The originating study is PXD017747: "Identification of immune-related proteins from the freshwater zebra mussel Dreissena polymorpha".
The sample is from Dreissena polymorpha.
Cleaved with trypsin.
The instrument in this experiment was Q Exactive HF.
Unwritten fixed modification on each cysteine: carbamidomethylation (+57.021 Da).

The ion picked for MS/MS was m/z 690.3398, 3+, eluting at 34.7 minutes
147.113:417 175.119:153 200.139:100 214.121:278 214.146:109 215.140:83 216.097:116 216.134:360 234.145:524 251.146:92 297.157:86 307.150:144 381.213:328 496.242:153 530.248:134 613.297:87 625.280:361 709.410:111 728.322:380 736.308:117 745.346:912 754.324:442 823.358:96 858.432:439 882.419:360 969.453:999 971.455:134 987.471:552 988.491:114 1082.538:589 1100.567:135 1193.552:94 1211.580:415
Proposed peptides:
1. KGESQTNIEISKEEDFSK [0.99]
Modified residues: none; Elemental formula: C87H141N23O35; Error: +0.7 ppm; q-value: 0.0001; Residues whose order the peaks leave open: K1-N7
Assigned peaks:
* 147.113 = y1
* 216.097 = internal SQ
* 216.134 = y2-H2O
* 234.145 = y2
* 297.157 = b3-H2O
* 307.150 = b6-H2O++
* 381.213 = y3
* 496.242 = y4
* 613.297 = b6-H2O
* 625.280 = y5
* 728.322 = b7-NH3
* 736.308 = y6-H2O
* 745.346 = b7
* 754.324 = y6
* 858.432 = b8
* 882.419 = y7
* 969.453 = y8
* 987.471 = b9
* 1082.538 = y9
* 1100.567 = b10
* 1211.580 = y10